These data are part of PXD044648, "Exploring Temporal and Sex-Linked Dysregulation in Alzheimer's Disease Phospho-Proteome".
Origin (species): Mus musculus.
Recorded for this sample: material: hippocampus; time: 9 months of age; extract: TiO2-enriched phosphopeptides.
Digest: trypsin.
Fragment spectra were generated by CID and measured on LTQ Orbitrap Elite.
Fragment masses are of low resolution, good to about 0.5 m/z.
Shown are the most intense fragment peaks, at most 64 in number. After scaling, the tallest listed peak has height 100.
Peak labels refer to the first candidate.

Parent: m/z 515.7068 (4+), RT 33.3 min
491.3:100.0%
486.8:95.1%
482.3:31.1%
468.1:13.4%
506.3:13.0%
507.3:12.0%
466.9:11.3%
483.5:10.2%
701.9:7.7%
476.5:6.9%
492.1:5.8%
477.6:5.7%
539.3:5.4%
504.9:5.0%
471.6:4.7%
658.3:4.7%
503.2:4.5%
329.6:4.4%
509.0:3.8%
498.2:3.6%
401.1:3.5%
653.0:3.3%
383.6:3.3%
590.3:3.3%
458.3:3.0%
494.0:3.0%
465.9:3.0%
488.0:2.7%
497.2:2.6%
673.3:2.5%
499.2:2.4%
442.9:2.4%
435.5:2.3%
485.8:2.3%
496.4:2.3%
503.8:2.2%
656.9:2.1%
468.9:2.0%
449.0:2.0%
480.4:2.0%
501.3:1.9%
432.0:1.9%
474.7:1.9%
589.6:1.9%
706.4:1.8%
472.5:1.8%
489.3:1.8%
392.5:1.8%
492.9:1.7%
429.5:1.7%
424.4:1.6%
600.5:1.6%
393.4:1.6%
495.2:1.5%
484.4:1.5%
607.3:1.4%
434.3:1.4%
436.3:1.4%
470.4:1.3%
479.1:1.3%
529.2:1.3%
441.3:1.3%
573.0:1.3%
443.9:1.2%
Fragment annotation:
  506.3 y4
  658.3 b6
  491.3 precursor-H3PO4^4
Sequence: GRAEDEGS[+79.9663]TEEGGKADEDK 85% / GRAEDEGST[+79.9663]EEGGKADEDK 10%
The fragments leave the site open.
Precursor error: -1.7 ppm
Intensity explained: 27%
Protein's organism: Mus musculus
Precursor neutral mass: 2058.798 Da